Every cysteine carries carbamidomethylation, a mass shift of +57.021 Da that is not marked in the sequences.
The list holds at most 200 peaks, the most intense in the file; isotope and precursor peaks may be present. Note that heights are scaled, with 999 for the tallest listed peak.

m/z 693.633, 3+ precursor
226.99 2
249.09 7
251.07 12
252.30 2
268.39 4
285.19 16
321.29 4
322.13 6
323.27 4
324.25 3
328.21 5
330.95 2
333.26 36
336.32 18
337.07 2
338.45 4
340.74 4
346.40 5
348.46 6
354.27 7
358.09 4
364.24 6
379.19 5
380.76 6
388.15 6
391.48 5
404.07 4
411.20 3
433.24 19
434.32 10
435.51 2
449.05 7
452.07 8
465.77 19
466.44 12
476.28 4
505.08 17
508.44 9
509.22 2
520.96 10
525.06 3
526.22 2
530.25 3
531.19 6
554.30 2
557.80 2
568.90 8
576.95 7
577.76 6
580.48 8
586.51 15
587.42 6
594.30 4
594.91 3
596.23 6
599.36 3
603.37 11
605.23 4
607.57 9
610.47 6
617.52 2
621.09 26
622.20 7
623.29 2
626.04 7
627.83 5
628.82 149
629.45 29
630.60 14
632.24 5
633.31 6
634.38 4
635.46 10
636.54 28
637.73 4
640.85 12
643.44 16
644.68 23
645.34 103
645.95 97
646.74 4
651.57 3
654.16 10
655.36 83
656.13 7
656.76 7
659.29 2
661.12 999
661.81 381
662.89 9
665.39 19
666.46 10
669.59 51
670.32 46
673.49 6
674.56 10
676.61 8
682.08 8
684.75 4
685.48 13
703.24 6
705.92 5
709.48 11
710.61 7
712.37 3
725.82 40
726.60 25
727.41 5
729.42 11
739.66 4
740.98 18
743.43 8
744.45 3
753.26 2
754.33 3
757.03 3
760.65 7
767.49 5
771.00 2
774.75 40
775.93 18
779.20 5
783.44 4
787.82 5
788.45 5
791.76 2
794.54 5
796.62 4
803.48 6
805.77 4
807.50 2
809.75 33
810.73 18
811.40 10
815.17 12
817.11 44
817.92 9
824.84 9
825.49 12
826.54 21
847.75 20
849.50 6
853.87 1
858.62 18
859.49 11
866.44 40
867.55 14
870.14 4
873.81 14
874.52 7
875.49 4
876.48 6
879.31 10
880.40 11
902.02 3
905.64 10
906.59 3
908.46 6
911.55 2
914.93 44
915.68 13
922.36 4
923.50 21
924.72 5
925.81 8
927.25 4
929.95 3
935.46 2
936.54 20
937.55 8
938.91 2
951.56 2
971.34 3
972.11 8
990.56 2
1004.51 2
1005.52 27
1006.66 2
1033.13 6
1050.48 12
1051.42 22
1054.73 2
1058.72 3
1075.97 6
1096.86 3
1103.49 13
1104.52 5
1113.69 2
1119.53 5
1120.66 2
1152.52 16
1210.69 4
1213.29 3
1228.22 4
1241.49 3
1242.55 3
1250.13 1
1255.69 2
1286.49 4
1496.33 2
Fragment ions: 669.59 y11(2+) | 774.75 y13(2+) | 914.93 y15(2+) | 621.09 y11-H3PO4(2+) | 725.82 y13-H3PO4(2+) | 809.75 y14-H3PO4(2+) | 923.50 b8-H3PO4 | 1051.42 b9-H3PO4 | 661.12 prec-H3PO4(3+)
ID: HLLS[Phospho]PLS[Phospho]IQHQCGDSAR (confidence 99%)
Elemental formula: C80H133N27O32P2S
Calculated mass: 2077.8806 Da
Matched intensity: 36%
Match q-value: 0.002
Protein match: Centrosomal protein of 72 kDa (Cep72, Q9D3R3)
Location: 233-249
Species: Mus musculus
Neutral mass: 2077.877 Da
Stretches of unproven order: H1-L2, L3-S4, P5-L6, S7-R17

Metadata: Organism: Mus musculus. The sample: run type: fraction series; material: testis; extract: phosphopeptides, SCX-IMAC enrichment; fraction: 9. Digestion: trypsin. Fragment spectra were generated by CID and measured on LTQ Orbitrap. Fragment tolerance: 0.5 m/z.